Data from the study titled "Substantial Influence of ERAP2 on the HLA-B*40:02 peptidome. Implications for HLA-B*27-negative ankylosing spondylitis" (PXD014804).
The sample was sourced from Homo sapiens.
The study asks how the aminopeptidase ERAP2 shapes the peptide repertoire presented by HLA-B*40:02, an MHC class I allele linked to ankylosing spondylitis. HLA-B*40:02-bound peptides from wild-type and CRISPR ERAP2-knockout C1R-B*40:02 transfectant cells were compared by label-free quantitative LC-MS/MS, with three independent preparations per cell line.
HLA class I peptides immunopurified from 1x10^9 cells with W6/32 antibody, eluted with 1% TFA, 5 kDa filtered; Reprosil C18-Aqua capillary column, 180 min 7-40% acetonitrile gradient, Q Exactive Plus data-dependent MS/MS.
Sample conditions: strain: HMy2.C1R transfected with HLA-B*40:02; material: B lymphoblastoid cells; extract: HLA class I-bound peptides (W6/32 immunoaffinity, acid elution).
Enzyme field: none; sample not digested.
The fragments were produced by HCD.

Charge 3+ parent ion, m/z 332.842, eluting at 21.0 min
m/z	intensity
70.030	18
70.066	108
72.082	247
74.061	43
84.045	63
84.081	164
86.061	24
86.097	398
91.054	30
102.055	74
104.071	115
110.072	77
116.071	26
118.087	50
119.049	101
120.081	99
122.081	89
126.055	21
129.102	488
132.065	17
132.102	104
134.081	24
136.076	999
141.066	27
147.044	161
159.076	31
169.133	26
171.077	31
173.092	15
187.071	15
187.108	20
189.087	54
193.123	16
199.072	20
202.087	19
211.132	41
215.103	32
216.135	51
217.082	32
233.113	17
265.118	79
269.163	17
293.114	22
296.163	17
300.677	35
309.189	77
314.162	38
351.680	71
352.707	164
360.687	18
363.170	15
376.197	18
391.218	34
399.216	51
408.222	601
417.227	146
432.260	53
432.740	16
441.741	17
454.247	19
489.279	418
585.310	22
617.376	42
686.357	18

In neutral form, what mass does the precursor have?
995.504 Da, the result of (m/z minus 1.00728) times 3.

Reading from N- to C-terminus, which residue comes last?
L/I, that is, leucine or isoleucine.

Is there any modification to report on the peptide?
No, nothing to report.

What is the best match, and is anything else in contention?
YESKGSRGL (firm)

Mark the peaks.
84.045 Imm-E-H2O
84.081 Imm-K-NH3
86.097 Imm-L/I
102.055 Imm-E
132.102 y1
136.076 Imm-Y
189.087 internal ES-CO
199.072 internal ES-H2O
216.135 internal SK
217.082 internal ES
265.118 a2
293.114 b2
300.677 y6-NH3^2+
309.189 y6^2+
352.707 y7^2+
408.222 y8-H2O^2+
417.227 y8^2+
432.260 y4
489.279 y5
617.376 y6

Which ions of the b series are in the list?
b2.